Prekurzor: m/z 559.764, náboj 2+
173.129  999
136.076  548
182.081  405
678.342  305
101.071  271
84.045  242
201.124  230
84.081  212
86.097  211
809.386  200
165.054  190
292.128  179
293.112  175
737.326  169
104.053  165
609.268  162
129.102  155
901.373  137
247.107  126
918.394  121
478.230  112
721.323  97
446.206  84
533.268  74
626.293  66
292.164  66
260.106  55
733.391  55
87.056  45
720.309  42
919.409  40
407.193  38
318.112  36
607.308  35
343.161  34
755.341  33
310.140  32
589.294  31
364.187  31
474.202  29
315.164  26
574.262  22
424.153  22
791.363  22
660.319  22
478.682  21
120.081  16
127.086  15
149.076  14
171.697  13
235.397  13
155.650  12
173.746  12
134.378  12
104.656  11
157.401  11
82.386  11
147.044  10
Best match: SLYKDAMQY
ID confidence: very strong
Calculated mass: 1117.5114 Da
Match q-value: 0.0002
Taxon: Homo sapiens
Marked peaks: 182.08 = y1, 310.14 = y2, 755.34 = y6, 918.39 = y7, 201.12 = b2, 364.19 = b3, 607.31 = b5, 678.34 = b6, 809.39 = b7, 292.13 = y2-H2O, 293.11 = y2-NH3, 424.15 = y3-NH3, 737.33 = y6-H2O, 901.37 = y7-NH3, 589.29 = b5-H2O, 173.13 = a2, 260.11 = MQ internal, 292.16 = YK internal, 315.16 = KDA internal, 318.11 = DAM internal, 407.19 = YKD internal, 446.21 = KDAM internal, 478.23 = YKDA internal, 84.05 = imm. Q-NH3, 84.08 = imm. K-NH3, 86.10 = imm. L/I, 101.07 = imm. Q, 104.05 = imm. M, 136.08 = imm. Y

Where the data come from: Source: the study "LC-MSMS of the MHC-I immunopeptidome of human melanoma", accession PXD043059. Sample origin: Homo sapiens. Sample details: extract: MHC class I immunoprecipitated peptides. Take into account that no protease digestion was applied to these peptides. Which instrument? orbitrap.